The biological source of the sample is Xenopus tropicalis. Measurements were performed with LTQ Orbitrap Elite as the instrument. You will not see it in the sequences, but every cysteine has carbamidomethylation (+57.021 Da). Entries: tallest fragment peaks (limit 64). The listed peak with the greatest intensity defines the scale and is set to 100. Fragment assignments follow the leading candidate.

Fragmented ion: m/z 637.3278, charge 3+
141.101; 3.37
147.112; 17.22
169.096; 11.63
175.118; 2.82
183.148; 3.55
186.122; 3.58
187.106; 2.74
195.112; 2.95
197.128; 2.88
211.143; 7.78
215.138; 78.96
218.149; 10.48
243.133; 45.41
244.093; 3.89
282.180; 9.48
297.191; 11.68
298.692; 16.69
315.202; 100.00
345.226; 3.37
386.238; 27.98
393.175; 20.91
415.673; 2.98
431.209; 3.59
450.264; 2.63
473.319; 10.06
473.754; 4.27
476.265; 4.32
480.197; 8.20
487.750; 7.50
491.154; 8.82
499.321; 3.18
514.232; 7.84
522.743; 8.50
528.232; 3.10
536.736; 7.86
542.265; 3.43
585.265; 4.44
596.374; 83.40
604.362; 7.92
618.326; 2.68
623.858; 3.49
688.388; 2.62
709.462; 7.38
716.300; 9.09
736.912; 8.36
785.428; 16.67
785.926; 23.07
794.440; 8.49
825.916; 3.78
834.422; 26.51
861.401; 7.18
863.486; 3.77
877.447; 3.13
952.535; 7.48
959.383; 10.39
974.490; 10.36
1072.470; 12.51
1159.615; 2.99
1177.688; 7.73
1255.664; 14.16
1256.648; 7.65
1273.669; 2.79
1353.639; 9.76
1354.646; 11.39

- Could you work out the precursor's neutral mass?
  1908.962 Da, i.e. (m/z − 1.00728) × 3.

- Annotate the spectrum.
  147.112 y1, 218.149 y2, 315.202 y3, 386.238 y4, 499.321 y5, 596.374 y6, 298.692 y6(2+), 709.462 y7, 952.535 y9, 1177.688 y11, 834.422 y15(2+), 243.133 b2, 1072.470 b9, 536.736 b9(2+), 297.191 y3-H2O, 623.858 y12-H3PO4(2+), 736.912 y14-H3PO4(2+), 785.428 y15-H3PO4(2+), 825.916 y15-NH3(2+), 974.490 b9-H3PO4, 487.750 b9-H3PO4(2+), 215.138 a2, 141.101 int(AP-CO), 169.096 int(AP), 183.148 int(LP-CO), 195.112 int(PP), 211.143 int(LP), 244.093 int(NE), 282.180 int(PLA), 450.264 int(PLAPA), 491.154 int(PPES(+79.97)), 716.300 int(PPES(+79.97)PK), 785.926 y15-H3PO4(2+) 13C

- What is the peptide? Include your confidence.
  LEPPES(+79.97)PKNELPLAPAK
P(correct): 0.99

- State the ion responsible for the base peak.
  That peak, m/z 315.202, is y3: the last 3 residues (PAK), charge 1+.

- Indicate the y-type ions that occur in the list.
  y1, y2, y3, y4, y5, y6, y7, y9, y11 and y15.

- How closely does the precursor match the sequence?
  theoretical_mz=637.3272; error=+0.9 ppm.